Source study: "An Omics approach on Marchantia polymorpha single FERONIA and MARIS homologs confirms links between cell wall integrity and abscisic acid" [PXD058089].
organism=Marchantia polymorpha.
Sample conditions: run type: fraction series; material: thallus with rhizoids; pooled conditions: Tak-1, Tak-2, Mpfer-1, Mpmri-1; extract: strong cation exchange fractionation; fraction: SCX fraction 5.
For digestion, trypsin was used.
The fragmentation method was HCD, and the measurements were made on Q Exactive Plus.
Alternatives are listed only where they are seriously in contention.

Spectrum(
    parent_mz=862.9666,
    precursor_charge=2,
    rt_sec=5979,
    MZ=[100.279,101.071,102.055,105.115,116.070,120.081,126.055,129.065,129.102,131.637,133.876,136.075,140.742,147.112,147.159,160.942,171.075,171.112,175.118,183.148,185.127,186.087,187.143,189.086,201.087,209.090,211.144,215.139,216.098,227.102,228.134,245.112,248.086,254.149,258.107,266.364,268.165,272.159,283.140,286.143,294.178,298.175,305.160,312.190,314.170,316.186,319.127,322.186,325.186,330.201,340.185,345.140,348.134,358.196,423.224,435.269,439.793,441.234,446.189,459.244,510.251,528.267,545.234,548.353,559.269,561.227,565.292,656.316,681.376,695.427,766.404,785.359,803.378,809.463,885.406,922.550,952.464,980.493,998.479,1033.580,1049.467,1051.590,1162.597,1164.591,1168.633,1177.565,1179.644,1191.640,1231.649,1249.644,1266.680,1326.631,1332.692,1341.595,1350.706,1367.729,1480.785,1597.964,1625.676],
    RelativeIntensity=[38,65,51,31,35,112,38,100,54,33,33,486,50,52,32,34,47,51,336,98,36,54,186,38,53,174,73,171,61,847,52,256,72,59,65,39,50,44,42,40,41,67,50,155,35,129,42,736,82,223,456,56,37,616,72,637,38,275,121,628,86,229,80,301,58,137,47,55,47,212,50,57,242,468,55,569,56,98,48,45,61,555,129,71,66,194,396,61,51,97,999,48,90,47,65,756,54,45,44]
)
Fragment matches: 175.118: y1, 322.186: y2, 435.269: y3, 548.353: y4, 695.427: y5, 809.463: y6, 922.550: y7, 1051.590: y8, 1179.644: y9, 1266.680: y10, 1367.729: y11, 245.112: b2, 358.196: b3, 459.244: b4, 803.378: b7, 1177.565: b10, 305.160: y2-17, 1033.580: y8-18, 1249.644: y10-17, 1350.706: y11-17, 227.102: b2-18, 340.185: b3-18, 441.234: b4-18, 528.267: b5-18, 656.316: b6-18, 785.359: b7-18, 116.070: a1, 330.201: a3, 171.075: internal TS-18, 187.143: internal TL-28, 189.086: internal TS, 215.139: internal TL, 216.098: internal SQ, 228.134: internal LN, 258.107: internal QE, 298.175: internal TLT-18, 316.186: internal TLT, 345.140: internal SQE, 446.189: internal TSQE, 101.071: imm Q, 102.055: imm E, 120.081: imm F
ID: (ac)-TTLTSQELNFLIFR (prob. 0.99)
Formula: C79H125N19O24 | Calculated mass: 1723.9145 Da | Share of listed intensity explained: 75% | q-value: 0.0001 | Observed mass: 1723.919 Da | Stretches of unproven order: T1-T2